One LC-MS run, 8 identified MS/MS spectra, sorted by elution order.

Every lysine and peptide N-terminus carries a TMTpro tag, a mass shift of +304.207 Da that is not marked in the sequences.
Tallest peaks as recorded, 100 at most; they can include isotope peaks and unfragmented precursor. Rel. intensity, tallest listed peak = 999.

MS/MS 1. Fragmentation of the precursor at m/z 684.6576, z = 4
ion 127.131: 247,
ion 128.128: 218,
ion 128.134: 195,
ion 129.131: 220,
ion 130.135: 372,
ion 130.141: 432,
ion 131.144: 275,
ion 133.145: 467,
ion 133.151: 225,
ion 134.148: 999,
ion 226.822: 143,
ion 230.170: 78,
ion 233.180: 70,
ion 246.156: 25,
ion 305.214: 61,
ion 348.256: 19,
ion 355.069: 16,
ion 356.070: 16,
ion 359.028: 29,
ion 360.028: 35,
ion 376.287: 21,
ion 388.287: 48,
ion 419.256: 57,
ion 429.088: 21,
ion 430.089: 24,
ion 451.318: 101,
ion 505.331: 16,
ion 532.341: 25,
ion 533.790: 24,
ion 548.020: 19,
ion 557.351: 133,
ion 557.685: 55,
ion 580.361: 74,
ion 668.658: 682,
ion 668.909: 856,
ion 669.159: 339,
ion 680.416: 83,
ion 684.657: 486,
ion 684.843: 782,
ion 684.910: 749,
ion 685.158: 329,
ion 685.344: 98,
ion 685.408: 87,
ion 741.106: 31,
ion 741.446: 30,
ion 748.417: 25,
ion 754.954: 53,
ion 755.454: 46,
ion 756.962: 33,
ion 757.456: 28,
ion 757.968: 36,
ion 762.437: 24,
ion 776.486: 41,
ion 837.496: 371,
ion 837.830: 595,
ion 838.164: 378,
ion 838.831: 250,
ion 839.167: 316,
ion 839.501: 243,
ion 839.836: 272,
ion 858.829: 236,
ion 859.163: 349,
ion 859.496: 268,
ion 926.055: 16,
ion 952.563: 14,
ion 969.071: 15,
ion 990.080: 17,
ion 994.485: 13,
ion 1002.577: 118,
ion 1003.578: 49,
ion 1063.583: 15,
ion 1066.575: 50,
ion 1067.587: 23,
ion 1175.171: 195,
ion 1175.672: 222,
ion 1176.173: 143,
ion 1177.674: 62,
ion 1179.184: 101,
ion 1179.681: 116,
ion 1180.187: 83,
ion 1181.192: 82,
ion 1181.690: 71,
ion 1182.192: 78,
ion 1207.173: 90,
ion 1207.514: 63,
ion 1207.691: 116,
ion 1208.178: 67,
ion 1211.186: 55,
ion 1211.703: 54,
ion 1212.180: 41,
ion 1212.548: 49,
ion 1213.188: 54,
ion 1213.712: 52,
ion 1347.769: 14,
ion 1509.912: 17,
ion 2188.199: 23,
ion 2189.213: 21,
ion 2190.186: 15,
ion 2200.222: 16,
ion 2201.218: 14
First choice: NLESGKKPEM(+15.99)IEK - 0.90
Mass error: -1.2 ppm
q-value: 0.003
Annotation:
tag reporter 127.131
tag reporter 128.128
tag reporter 128.134
tag reporter 129.131
tag reporter 130.135
tag reporter 130.141
tag reporter 131.144
tag reporter 133.145
tag reporter 133.151
tag reporter 134.148
cleaved tag 305.214
b1 419.256
y1 451.318
b2 532.341
y6^2 533.790
b7^3 557.351
b7^3 13C 557.685
y2 580.361
precursor-64^4 668.658
precursor-64^4 13C 668.909
precursor-64^4 13C2 669.159
precursor^4 684.657
precursor^4 13C 684.910
precursor^4 13C2 685.158
precursor^4 13C3 685.408
b4 748.417
b12^3 762.437
y4-64 776.486
y6-64 1002.577
y6-64 13C 1003.578
y6 1066.575
y6 13C 1067.587

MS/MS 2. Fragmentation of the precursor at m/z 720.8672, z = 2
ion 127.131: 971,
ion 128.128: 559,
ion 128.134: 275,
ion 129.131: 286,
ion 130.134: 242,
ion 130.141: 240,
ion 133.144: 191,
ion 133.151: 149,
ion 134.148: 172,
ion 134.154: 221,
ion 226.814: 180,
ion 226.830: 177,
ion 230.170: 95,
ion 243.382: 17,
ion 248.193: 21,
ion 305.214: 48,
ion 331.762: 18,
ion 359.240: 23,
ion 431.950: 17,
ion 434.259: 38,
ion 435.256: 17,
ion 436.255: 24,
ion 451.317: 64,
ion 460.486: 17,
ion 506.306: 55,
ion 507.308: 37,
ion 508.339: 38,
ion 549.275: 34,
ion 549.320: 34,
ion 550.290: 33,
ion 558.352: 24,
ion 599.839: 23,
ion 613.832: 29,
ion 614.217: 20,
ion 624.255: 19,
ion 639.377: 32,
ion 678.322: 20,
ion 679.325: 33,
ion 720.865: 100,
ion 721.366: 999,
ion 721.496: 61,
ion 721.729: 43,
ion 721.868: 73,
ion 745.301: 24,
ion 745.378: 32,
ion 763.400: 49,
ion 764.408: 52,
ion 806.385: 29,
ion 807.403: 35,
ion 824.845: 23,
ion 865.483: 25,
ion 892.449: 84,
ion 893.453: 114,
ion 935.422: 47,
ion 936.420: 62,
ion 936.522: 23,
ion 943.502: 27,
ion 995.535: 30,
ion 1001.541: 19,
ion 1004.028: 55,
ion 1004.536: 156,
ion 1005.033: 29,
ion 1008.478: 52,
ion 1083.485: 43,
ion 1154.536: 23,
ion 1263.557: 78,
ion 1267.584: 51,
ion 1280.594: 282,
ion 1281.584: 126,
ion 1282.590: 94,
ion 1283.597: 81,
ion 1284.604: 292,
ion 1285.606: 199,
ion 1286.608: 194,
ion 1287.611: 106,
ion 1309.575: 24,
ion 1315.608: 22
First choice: EDEQEFALR - 0.90
Mass error: -1.3 ppm
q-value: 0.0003
Annotation:
tag reporter 127.131
tag reporter 128.128
tag reporter 128.134
tag reporter 129.131
tag reporter 130.134
tag reporter 130.141
tag reporter 133.144
tag reporter 133.151
tag reporter 134.148
tag reporter 134.154
cleaved tag 305.214
y3 359.240
b1 434.259
y4 506.306
y4 13C 507.308
b2 549.275
b3 678.322
precursor^2 720.865
y6 763.400
b4 806.385
y7 892.449
b5 935.422

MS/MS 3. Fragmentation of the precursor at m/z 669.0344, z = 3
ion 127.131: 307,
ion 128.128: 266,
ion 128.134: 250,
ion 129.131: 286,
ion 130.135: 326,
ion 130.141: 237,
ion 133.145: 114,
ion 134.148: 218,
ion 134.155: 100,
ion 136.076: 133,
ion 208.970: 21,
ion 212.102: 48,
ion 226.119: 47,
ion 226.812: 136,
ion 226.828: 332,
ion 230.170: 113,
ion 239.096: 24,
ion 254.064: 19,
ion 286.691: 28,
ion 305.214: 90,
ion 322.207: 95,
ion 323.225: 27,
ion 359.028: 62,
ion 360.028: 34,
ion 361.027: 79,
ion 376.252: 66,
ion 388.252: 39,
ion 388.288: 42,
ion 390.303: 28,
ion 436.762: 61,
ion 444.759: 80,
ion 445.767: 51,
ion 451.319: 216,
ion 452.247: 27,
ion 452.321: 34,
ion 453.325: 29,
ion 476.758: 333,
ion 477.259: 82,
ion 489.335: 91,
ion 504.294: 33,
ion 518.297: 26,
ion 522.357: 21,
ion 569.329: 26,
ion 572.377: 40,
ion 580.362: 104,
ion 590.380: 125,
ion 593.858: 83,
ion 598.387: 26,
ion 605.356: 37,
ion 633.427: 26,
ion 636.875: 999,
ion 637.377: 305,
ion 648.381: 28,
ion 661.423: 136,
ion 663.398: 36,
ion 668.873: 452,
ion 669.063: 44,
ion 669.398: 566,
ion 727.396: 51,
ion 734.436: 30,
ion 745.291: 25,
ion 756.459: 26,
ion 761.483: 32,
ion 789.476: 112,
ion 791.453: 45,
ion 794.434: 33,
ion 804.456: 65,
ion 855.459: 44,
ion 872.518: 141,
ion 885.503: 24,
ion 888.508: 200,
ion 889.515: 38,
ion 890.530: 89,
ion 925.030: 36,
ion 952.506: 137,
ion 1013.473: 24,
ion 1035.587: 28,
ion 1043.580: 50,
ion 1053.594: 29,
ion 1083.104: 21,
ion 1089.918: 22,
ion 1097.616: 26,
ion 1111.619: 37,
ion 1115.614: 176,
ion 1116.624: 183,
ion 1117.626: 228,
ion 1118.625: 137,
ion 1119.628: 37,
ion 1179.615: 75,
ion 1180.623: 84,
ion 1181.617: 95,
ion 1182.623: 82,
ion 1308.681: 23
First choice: ALTAQTYPGAM(+15.99)EK - 0.99
Mass error: -1.7 ppm
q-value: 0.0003
Annotation:
tag reporter 127.131
tag reporter 128.128
tag reporter 128.134
tag reporter 129.131
tag reporter 130.135
tag reporter 130.141
tag reporter 133.145
tag reporter 134.148
tag reporter 134.155
immonium Y 136.076
internal PGA 226.119
cleaved tag 305.214
b1 376.252
y6-64^2 444.759
y1 451.319
y1 13C 452.321
y6^2 476.758
y6^2 13C 477.259
b2 489.335
b3-18 572.377
y2 580.362
b3 590.380
a4 633.427
b4 661.423
y3-64 663.398
y3 727.396
y4-64 734.436
a5 761.483
b5 789.476
y5-64 791.453
y5 855.459
b6-18 872.518
y6-64 888.508
y6-64 13C 889.515
b6 890.530
y6 952.506
b7-18 1035.587
b7 1053.594

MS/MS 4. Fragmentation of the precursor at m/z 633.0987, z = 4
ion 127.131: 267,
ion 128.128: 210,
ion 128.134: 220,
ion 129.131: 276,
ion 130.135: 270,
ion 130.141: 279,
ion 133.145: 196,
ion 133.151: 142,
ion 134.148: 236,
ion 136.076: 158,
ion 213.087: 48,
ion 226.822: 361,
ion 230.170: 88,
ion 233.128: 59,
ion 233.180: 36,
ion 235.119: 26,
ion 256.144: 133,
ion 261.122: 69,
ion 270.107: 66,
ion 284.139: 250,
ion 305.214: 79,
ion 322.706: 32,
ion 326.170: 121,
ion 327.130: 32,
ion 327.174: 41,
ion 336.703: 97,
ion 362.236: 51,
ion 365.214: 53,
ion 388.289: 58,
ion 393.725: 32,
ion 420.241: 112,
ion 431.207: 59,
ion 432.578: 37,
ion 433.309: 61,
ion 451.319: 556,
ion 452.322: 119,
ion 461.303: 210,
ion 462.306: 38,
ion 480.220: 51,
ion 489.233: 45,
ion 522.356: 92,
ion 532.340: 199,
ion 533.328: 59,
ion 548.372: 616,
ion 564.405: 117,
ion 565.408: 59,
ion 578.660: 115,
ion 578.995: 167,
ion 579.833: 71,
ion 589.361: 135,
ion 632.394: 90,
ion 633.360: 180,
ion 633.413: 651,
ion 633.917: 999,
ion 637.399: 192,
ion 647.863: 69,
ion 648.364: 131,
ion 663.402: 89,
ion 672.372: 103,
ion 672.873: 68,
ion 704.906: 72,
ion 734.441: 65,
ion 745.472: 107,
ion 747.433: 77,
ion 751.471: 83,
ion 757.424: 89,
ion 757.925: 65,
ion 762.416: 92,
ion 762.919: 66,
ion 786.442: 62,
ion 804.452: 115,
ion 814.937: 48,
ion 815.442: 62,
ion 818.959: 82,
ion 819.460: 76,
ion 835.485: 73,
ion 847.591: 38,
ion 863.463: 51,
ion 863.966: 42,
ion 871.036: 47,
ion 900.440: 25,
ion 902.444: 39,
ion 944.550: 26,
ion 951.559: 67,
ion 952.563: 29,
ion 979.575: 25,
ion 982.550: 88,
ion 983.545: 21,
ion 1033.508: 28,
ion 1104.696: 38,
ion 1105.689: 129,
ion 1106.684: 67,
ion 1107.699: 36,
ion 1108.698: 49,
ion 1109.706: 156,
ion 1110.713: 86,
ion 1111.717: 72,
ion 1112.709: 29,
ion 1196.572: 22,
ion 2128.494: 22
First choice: GVAGTGGPDGITGPHSNIWK - 0.99
Mass error: +1.0 ppm
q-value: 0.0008
Annotation:
tag reporter 127.131
tag reporter 128.128
tag reporter 128.134
tag reporter 129.131
tag reporter 130.135
tag reporter 130.141
tag reporter 133.145
tag reporter 133.151
tag reporter 134.148
internal GPD 270.107
cleaved tag 305.214
internal GGPD 327.130
b1 362.236
a2 433.309
y1 451.319
y1 13C 452.322
b2 461.303
b2 13C 462.306
b3 532.340
b4 589.361
y2 637.399
y9^2 672.372
y9^2 13C 672.873
b6 747.433
y11^2 757.424
y11^2 13C 757.925
b7-18 786.442
b7 804.452
y12^2 814.937
y12^2 13C 815.442
y13^2 863.463
y13^2 13C 863.966
y5 951.559
y5 13C 952.563

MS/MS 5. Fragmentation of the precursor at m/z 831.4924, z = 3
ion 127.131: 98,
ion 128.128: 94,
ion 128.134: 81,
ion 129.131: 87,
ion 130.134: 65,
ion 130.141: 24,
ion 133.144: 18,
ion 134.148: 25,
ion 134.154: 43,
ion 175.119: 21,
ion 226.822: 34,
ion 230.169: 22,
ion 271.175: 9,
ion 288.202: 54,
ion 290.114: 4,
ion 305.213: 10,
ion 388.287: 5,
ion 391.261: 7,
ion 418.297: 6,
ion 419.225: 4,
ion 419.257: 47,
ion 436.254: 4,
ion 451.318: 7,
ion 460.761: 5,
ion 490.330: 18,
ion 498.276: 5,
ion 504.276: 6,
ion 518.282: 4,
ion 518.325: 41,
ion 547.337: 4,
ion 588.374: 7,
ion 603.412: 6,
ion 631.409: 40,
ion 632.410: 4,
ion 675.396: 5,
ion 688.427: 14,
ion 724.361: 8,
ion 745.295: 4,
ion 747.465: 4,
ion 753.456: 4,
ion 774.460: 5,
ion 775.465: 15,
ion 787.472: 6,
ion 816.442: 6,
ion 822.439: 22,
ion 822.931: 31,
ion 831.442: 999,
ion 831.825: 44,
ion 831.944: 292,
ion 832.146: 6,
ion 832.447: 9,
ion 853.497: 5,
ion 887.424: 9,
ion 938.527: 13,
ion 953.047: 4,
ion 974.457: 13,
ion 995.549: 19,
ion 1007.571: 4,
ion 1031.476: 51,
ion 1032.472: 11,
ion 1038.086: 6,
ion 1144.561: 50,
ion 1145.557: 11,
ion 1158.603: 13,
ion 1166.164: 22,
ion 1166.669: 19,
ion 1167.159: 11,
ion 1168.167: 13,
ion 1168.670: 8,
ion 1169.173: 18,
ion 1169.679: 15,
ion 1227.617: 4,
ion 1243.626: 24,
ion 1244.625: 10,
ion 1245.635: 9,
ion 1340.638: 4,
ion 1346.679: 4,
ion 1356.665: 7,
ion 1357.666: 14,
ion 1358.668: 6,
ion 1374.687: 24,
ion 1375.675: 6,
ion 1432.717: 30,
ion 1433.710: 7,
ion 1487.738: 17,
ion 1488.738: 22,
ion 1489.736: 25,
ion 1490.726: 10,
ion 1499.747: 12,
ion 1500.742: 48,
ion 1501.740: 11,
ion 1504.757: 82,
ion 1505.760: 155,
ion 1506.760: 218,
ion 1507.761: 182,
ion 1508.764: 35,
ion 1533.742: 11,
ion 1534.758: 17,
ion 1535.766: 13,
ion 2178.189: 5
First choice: IEQVIKGEAEAQHK - 0.90
Mass error: -1.1 ppm
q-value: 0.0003
Annotation:
tag reporter 127.131
tag reporter 128.128
tag reporter 128.134
tag reporter 129.131
tag reporter 130.134
tag reporter 130.141
tag reporter 133.144
tag reporter 134.148
tag reporter 134.154
cleaved tag 305.213
b1 418.297
y1 451.318
b2 547.337
y2 588.374
b3 675.396
b8^2 753.456
b4 774.460
y4 787.472
b10^2 853.497
b12^2 953.047
y13^2 1038.086
Apparently also in the isolation window: NVLGSYGYSEIR, charge 2, m/z 831.44; its peaks: y1 175.119, y2 288.202, y4 504.276, b2 518.325, b3 631.409, b4 688.427, y6 724.361, y7 887.424, b6 938.527, y8 974.457, b7 995.549, y9 1031.476, y10 1144.561, b8 1158.603, y11 1243.626, b9 1245.635

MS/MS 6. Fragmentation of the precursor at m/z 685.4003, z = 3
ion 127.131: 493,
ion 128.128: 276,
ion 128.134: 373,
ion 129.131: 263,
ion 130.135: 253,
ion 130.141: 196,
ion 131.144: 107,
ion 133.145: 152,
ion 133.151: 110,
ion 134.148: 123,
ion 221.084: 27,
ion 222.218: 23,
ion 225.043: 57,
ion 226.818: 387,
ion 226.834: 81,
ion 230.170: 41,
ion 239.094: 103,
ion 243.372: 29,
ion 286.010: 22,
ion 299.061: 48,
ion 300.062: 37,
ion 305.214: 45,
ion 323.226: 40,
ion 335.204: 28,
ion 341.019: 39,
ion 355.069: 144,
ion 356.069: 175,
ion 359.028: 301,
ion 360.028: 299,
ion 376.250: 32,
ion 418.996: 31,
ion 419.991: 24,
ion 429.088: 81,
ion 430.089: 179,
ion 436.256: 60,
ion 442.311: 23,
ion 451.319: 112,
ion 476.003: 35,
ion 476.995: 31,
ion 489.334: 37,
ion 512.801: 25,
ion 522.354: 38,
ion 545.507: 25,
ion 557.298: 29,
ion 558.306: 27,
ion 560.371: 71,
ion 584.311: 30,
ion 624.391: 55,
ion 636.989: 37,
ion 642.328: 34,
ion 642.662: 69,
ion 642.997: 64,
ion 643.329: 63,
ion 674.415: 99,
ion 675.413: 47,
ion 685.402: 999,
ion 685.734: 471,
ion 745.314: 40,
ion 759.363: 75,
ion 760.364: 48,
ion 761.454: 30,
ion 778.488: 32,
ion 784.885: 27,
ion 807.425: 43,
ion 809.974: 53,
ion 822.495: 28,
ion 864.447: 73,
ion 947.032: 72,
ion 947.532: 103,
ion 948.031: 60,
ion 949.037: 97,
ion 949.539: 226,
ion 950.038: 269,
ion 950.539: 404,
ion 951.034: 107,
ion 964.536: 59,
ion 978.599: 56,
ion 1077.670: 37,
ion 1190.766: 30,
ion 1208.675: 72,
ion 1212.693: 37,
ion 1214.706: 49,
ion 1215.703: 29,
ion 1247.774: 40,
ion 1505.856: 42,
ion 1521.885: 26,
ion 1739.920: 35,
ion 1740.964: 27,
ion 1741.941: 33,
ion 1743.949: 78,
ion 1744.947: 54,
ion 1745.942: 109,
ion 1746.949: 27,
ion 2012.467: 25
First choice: MIEEGLVTVNGKR - 0.90
Mass error: -2.9 ppm
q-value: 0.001
Annotation:
tag reporter 127.131
tag reporter 128.128
tag reporter 128.134
tag reporter 129.131
tag reporter 130.135
tag reporter 130.141
tag reporter 131.144
tag reporter 133.145
tag reporter 133.151
tag reporter 134.148
cleaved tag 305.214
b1 436.256
y9^2 624.391
precursor^3 685.402
precursor^3 13C 685.734
y4-17 761.454
y4 778.488
b4 807.425
y12^2 809.974
b5 864.447
y6 978.599
y7 1077.670
y8 1190.766
y9 1247.774
y11 1505.856

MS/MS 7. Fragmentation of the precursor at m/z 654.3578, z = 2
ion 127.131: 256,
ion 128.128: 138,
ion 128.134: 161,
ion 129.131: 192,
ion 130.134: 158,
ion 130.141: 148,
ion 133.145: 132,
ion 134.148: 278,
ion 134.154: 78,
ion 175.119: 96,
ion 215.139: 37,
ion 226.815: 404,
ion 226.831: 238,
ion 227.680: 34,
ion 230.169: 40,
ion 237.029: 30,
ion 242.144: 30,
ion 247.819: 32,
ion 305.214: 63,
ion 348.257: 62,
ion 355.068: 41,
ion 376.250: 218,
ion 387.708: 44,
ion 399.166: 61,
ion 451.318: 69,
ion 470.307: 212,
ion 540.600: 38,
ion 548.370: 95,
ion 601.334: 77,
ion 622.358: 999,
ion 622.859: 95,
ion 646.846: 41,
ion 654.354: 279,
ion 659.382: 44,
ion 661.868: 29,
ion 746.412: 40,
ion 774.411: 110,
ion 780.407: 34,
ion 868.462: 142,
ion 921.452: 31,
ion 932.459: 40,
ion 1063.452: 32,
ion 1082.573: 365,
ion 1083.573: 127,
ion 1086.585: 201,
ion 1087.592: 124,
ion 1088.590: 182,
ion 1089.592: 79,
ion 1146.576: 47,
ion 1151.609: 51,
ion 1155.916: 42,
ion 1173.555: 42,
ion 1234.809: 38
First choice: APWDM(+15.99)VLR - 0.90
Mass error: -1.4 ppm
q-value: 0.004
Annotation:
tag reporter 127.131
tag reporter 128.128
tag reporter 128.134
tag reporter 129.131
tag reporter 130.134
tag reporter 130.141
tag reporter 133.145
tag reporter 134.148
tag reporter 134.154
y1 175.119
cleaved tag 305.214
a1 348.257
b1 376.250
y4-64 470.307
precursor-64^2 622.358
precursor-64^2 13C 622.859
precursor^2 654.354
b3 659.382
a4 746.412
b4 774.411
y7-64 868.462
b5 921.452
y7 932.459

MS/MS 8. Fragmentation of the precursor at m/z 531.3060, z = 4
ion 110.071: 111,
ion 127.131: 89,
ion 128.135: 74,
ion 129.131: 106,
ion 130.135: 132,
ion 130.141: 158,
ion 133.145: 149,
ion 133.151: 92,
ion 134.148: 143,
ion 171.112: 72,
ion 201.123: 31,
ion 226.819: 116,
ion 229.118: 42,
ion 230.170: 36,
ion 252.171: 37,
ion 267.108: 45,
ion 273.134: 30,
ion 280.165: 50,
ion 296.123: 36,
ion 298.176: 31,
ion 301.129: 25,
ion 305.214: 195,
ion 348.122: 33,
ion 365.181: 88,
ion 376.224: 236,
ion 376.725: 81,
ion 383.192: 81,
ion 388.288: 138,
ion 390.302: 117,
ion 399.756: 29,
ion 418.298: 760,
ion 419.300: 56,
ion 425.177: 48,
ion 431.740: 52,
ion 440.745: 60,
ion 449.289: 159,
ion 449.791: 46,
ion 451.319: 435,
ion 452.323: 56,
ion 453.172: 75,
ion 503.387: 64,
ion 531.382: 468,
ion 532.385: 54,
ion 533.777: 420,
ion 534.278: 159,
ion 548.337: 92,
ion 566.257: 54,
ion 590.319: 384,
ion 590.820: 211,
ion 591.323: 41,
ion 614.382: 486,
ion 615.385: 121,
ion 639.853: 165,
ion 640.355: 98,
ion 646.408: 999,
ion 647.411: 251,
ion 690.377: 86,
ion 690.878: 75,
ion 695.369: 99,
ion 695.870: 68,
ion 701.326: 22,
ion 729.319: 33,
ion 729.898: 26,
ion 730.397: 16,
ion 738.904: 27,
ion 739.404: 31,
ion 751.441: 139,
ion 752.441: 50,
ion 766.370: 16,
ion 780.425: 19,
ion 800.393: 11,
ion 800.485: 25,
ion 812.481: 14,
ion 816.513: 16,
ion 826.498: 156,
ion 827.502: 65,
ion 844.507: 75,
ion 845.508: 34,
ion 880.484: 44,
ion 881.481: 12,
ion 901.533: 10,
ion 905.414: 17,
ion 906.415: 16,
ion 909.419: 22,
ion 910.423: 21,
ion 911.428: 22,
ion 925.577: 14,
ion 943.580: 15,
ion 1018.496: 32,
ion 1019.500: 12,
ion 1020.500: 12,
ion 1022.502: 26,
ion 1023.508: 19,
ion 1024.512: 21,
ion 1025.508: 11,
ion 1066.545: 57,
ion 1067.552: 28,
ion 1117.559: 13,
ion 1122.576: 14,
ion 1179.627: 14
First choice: LLDPTVIGEEHYK - 0.99
Mass error: -0.9 ppm
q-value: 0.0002
Annotation:
immonium H 110.071
tag reporter 127.131
tag reporter 128.135
tag reporter 129.131
tag reporter 130.135
tag reporter 130.141
tag reporter 133.145
tag reporter 133.151
tag reporter 134.148
internal IG 171.112
internal TV 201.123
internal LD 229.118
internal EH 267.108
internal HY-28 273.134
internal PTV-18 280.165
internal PTV 298.176
internal HY 301.129
cleaved tag 305.214
y3^2 376.224
y3^2 13C 376.725
a1 390.302
b1 418.298
b1 13C 419.300
y4-18^2 431.740
y4^2 440.745
y1 451.319
y1 13C 452.323
internal GEEH 453.172
a2 503.387
y6^2 533.777
y6^2 13C 534.278
y7^2 590.319
y7^2 13C 590.820
y7^2 13C2 591.323
y2 614.382
y2 13C 615.385
y8^2 639.853
y8^2 13C 640.355
b3 646.408
b3 13C 647.411
y9^2 690.377
y9^2 13C 690.878
y10-18^2 729.898
y10-18^2 13C 730.397
y10^2 738.904
y10^2 13C 739.404
y3 751.441
y3 13C 752.441
a5 816.513
b5-18 826.498
b5-18 13C 827.502
b5 844.507
b5 13C 845.508
y4 880.484
y4 13C 881.481
b6 943.580
y6 1066.545
y6 13C 1067.552
y7 1179.627

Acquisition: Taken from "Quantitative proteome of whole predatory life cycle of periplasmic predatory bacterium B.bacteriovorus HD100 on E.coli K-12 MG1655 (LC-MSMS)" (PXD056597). The material is from Bdellovibrio bacteriovorus HD100. Conditions of this sample: strain: HD100 and K-12 MG1655; material: cell pellet; genotype: wild type; medium: Ca/HEPES buffer. Cleavage enzyme: trypsin. Instrument of acquisition: Orbitrap Fusion Lumos.